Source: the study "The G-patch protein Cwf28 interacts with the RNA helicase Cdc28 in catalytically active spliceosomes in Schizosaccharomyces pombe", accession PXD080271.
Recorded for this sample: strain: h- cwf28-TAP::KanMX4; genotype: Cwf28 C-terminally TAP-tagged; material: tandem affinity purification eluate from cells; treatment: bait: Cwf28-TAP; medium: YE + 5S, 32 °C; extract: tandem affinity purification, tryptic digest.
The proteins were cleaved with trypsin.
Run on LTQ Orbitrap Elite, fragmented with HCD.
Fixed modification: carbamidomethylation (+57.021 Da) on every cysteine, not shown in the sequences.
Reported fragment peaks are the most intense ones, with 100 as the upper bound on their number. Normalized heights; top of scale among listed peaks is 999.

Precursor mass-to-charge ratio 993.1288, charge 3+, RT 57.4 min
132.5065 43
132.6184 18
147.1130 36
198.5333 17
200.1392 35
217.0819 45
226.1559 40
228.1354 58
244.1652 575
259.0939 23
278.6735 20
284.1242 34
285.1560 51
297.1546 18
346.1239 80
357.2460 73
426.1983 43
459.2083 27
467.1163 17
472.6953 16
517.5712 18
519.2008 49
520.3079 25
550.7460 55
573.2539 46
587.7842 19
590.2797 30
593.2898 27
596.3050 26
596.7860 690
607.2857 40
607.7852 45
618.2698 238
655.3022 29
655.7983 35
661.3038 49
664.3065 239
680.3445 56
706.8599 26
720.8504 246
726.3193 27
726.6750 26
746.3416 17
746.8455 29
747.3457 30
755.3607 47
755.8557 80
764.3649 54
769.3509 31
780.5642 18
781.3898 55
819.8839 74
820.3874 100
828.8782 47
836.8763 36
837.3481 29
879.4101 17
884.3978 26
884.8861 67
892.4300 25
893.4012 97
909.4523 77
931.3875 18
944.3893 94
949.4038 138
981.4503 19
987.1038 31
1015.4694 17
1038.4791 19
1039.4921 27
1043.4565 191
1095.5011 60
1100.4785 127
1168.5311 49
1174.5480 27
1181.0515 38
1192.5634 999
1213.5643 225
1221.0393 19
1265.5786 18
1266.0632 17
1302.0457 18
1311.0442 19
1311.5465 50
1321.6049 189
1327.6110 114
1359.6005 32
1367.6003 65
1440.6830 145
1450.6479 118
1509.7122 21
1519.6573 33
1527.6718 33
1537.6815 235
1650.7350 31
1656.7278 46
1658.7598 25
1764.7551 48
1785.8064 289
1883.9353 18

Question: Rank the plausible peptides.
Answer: SYMHVPNDVGINLSEEPGEQTCYIPK
How sure: very high

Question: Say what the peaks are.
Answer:
147.1130  y1
244.1652  y2
357.2460  y3
520.3079  y4
680.3445  y5
781.3898  y6
909.4523  y7
1038.4791  y8
1095.5011  y9
1192.5634  y10
596.7860  y10++
1321.6049  y11
661.3038  y11++
1450.6479  y12
1537.6815  y13
769.3509  y13++
1650.7350  y14
519.2008  b4
618.2698  b5
944.3893  b8
472.6953  b8++
1043.4565  b9
1100.4785  b10
550.7460  b10++
1213.5643  b11
607.2857  b11++
1327.6110  b12
664.3065  b12++
1440.6830  b13
720.8504  b13++
764.3649  b14++
828.8782  b15++
1785.8064  b16
893.4012  b16++
1311.0442  b23++
1367.6003  b24++
226.1559  y2-H2O
892.4300  y7-NH3
1174.5480  y10-H2O
587.7842  y10-H2O++
1519.6573  y13-H2O
655.3022  b12-H2O++
655.7983  b12-NH3++
1509.7122  b14-H2O
755.3607  b14-H2O++
755.8557  b14-NH3++
819.8839  b15-H2O++
820.3874  b15-NH3++
884.3978  b16-H2O++
884.8861  b16-NH3++
1221.0393  b22-NH3++
1302.0457  b23-H2O++
1015.4694  a9
200.1392  internal-IN-CO
217.0819  internal-SE
228.1354  internal-IN
259.0939  internal-EE
284.1242  internal-EPG
285.1560  internal-GIN
346.1239  internal-SEE
426.1983  internal-VPND
459.2083  internal-LSEE
596.3050  internal-PNDVGI
607.7852  b11++ isotope
1311.5465  b23++ isotope